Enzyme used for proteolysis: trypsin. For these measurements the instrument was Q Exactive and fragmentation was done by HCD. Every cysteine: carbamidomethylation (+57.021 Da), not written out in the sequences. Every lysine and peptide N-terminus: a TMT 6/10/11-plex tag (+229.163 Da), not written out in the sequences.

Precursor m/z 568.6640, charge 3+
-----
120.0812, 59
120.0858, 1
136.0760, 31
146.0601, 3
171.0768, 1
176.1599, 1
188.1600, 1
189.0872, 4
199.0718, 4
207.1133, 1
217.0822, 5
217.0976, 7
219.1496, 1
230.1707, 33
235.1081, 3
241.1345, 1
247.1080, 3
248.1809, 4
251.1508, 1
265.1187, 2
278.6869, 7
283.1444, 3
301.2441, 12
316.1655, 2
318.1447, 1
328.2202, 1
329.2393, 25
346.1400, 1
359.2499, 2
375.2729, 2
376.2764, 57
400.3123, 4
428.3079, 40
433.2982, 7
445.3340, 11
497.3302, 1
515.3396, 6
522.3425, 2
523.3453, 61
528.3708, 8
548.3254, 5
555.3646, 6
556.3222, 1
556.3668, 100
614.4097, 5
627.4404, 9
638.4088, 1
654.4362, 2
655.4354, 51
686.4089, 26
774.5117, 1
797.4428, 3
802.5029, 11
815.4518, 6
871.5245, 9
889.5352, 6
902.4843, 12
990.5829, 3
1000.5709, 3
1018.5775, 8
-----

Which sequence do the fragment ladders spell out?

With m/z 568.6640 and charge 3+, the precursor has a neutral mass of 1702.970 Da.

y series, reading in from the C-terminus, initial value water plus a proton (19.018):
y1 376.2764: +357.2586 = K(+229.16)
y2 523.3453: +147.0689 = F
y3 686.4089: +163.0636 = Y
y4 815.4518: +129.0429 = E
y5 902.4843: +87.0325 = S
Mass difference, last y ion to MH+: 801.49 = a stretch that the mass alone does not identify

In the b series, reading runs from the N-terminus and begins at a proton (1.007):
b1 329.2393: +328.2320 = V with the terminal +229.16
b2 428.3079: +99.0686 = V
b3 556.3668: +128.0589 = Q
b4 655.4354: +99.0686 = V
b5 802.5029: +147.0675 = F
b6 889.5352: +87.0323 = S
b7 1018.5775: +129.0423 = E
From the final b ion to the whole peptide (MH+ minus water): 667.39 = a stretch that the mass alone does not identify

Assigned peptide VVQVFSEYFK, theoretical mass 1702.970 Da.

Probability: 99%
Peak labels: [(120.08, "immonium F"), (136.08, "immonium Y"), (189.09, "SE-CO internal"), (199.07, "SE-H2O internal"), (207.11, "FS-CO internal"), (217.08, "SE internal"), (217.10, "FS-H2O internal"), (230.17, "cleaved tag"), (235.11, "FS internal"), (301.24, "a1"), (329.24, "b1"), (359.25, "y1-NH3"), (376.28, "y1"), (400.31, "a2"), (428.31, "b2"), (523.35, "y2"), (528.37, "a3"), (556.37, "b3"), (627.44, "a4"), (638.41, "b4-NH3"), (655.44, "b4"), (686.41, "y3"), (774.51, "a5"), (797.44, "y4-H2O"), (802.50, "b5"), (815.45, "y4"), (871.52, "b6-H2O"), (889.54, "b6"), (902.48, "y5"), (990.58, "a7"), (1000.57, "b7-H2O"), (1018.58, "b7")]